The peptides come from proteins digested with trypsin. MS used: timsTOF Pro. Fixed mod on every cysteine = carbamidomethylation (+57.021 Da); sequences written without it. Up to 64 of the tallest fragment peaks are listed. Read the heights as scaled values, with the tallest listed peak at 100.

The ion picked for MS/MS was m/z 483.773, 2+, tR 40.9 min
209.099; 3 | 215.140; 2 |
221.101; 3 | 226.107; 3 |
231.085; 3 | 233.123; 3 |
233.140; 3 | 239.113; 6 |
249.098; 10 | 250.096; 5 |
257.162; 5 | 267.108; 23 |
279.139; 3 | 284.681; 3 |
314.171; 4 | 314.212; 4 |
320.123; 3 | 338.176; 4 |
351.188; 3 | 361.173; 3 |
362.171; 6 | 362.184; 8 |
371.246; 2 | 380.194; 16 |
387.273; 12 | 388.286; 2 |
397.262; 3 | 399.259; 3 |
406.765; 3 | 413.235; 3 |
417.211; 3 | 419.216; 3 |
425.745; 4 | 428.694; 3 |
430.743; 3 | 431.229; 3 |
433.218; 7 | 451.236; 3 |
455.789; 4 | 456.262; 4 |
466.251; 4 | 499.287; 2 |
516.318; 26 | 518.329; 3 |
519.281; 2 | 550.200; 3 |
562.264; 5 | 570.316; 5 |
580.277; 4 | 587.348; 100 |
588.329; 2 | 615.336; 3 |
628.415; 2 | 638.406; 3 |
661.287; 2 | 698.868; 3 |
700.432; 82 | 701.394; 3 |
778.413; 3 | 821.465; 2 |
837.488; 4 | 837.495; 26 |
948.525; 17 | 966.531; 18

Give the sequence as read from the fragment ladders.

At charge 2+, a precursor m/z of 483.773 gives a neutral mass of 965.531 Da.

y series read C-terminus first; origin at water plus a proton (19.018):
y ion 387.273: +368.255 = a gap, left open
y ion 516.318: +129.045 = E
y ion 587.348: +71.030 = A
y ion 700.432: +113.084 = L/I
y ion 837.495: +137.063 = H
Between the last y ion and the whole peptide (MH+): 129.04 = E

We read the b series from the N-terminus, starting from a proton (1.007):
b2 267.108: +266.101 = tentatively E + H, order unknown
b3 380.194: +113.086 = L/I
b4 451.236: +71.042 = A
b5 580.277: +129.041 = E
The gap from the last b ion to the whole peptide (MH+, less water) is 368.25, which corresponds to a gap, left open

Combined: EHLAE[368.255 Da]. These steps give only the mass of each gap. Leu and Ile weigh the same, so both are written L.

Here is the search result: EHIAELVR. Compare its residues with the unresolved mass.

LVR accounts for the 368.255 gap (calc. 368.254).
Peptide mass: 965.529 Da (calculated).

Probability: 0.99
Explained peaks:
m/z 239.113: a2+
m/z 249.098: b2-H2O+
m/z 257.162: y2-NH3+
m/z 267.108: b2+
m/z 314.171: internal-IAE
m/z 338.176: b6-H2O++
m/z 362.184: b3-H2O+
m/z 380.194: b3+
m/z 387.273: y3+
m/z 433.218: b4-H2O+
m/z 451.236: b4+
m/z 499.287: y4-NH3+
m/z 516.318: y4+
m/z 562.264: b5-H2O+
m/z 570.316: y5-NH3+
m/z 580.277: b5+
m/z 587.348: y5+
m/z 700.432: y6+
m/z 837.495: y7+